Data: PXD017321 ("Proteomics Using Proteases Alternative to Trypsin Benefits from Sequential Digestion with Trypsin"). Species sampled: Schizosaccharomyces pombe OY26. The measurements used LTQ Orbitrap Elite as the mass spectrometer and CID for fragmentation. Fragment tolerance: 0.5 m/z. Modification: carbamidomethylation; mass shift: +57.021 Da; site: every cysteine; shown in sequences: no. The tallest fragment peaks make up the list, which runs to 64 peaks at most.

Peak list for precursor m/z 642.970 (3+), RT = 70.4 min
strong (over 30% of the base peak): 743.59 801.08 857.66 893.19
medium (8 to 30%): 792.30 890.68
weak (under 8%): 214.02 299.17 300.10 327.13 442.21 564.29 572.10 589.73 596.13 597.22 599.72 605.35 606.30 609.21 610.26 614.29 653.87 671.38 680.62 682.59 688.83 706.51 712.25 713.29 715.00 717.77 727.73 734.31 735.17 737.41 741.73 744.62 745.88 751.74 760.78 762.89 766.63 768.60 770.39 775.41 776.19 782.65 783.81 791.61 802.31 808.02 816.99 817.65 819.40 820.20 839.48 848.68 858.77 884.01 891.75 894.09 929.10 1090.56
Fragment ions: 614.29 y10++, 671.38 y11++ +N, 715.00 y12++ +S, 743.59 y13++ +G, 801.08 y14++ +D, 857.66 y15++ +L, 572.10 y15+++, 893.19 y16++ +A, 214.02 b3 +AAA, 327.13 b4 +L, 442.21 b5 +D, 816.99 b16++, 890.68 b17++ +F, 734.31 y13-H2O++, 299.17 a4, 792.30 y14-NH3++ or y14-H2O++
First choice: AAALDGSNPDHARQDLFE (99%)
Mods: none
Monoisotopic mass: 1925.8868 Da
Matched intensity: 76%
Taxon: Schizosaccharomyces pombe
Precursor neutral mass: 1925.888 Da
Residues the ladder does not order: P9-L16